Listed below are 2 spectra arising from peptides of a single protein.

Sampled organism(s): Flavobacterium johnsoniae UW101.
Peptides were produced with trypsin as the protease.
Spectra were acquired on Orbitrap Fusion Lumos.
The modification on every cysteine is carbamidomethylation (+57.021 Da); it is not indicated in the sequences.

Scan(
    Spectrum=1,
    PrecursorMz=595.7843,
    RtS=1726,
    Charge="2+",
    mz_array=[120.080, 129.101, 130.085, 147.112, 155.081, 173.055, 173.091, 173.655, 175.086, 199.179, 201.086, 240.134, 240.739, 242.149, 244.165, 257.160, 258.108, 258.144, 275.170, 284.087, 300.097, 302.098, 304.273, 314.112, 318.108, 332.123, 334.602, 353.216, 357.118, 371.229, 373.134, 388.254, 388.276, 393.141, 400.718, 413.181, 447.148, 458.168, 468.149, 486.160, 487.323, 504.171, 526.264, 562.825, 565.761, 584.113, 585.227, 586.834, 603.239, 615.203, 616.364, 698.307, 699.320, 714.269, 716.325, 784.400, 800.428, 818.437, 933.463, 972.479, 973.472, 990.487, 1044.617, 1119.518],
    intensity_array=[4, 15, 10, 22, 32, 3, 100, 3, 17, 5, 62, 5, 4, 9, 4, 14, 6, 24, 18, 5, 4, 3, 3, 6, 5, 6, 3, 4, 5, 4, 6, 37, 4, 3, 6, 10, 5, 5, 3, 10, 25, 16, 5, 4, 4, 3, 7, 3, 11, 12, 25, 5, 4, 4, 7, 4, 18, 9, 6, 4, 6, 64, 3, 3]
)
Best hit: AEGDW(+15.99)EVLQK
Certainty: 0.90
Fragment annotation: y(1)-H2O = 129.101, y(1)-NH3 = 130.085, y(1) = 147.112, internal GD = 173.055, a(2) = 173.091, b(2) = 201.086, internal LQ = 242.149, y(2)-H2O = 257.160, b(3) = 258.108, y(2)-NH3 = 258.144, y(2) = 275.170, internal EGD-H2O = 284.087, internal EGD = 302.098, internal W(+15.99)E-H2O = 314.112, internal DW(+15.99) = 318.108, internal W(+15.99)E = 332.123, y(3)-NH3 = 371.229, b(4) = 373.134, y(3) = 388.254, y(6)-H2O^2 = 400.718, internal DW(+15.99)E = 447.148, y(4) = 487.323, internal EGDW(+15.99) = 504.171, y(5) = 616.364, y(6)-H2O = 800.428, y(6) = 818.437, y(7) = 933.463, y(8)-H2O = 972.479, y(8) = 990.487, y(9) = 1119.518

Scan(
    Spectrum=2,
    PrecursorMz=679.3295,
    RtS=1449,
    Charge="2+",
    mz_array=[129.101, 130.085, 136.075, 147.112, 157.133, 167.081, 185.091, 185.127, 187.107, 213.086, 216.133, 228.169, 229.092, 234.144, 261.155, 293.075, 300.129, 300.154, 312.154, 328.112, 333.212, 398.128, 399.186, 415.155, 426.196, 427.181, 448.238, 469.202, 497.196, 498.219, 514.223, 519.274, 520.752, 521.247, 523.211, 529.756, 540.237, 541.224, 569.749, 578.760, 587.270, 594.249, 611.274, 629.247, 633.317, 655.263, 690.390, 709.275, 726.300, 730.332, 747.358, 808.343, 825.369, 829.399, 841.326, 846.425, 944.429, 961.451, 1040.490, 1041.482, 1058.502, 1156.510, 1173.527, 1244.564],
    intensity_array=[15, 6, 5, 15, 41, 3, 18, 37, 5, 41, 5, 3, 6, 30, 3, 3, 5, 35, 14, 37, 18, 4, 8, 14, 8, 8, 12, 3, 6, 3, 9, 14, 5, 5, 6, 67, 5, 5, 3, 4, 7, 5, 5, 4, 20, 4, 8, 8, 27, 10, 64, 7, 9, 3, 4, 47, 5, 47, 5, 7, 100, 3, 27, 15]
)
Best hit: IADPDVNNADVSK
Certainty: 0.99
Fragment annotation: y(1)-H2O = 129.101, y(1)-NH3 = 130.085, y(1) = 147.112, a(2) = 157.133, internal DP-CO = 185.091, b(2) = 185.127, internal VS = 187.107, internal DP = 213.086, y(2)-H2O = 216.133, internal NN = 229.092, y(2) = 234.144, internal NNA = 300.129, b(3) = 300.154, internal PDV = 312.154, internal DPD = 328.112, y(3) = 333.212, internal NNAD = 415.155, internal PDVN = 426.196, internal DPDV = 427.181, y(4) = 448.238, y(5) = 519.274, y(10)-H2O^2 = 520.752, y(10)-NH3^2 = 521.247, y(10)^2 = 529.756, internal PDVNN = 540.237, y(11)-NH3^2 = 578.760, y(11)^2 = 587.270, internal PDVNNA = 611.274, y(6) = 633.317, y(7)-NH3 = 730.332, y(7) = 747.358, y(8)-NH3 = 829.399, y(8) = 846.425, y(9)-NH3 = 944.429, y(9) = 961.451, y(10)-H2O = 1040.490, y(10)-NH3 = 1041.482, y(10) = 1058.502, y(11)-NH3 = 1156.510, y(11) = 1173.527, y(12) = 1244.564

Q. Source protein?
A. Aconitase (Fjoh_1951, A5FII7).

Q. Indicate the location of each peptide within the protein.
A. IADPDVNNADVSK (717-729), AEGDWEVLQK (801-810).

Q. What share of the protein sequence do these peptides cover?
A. Covered: 23 of 923 residues = 2%.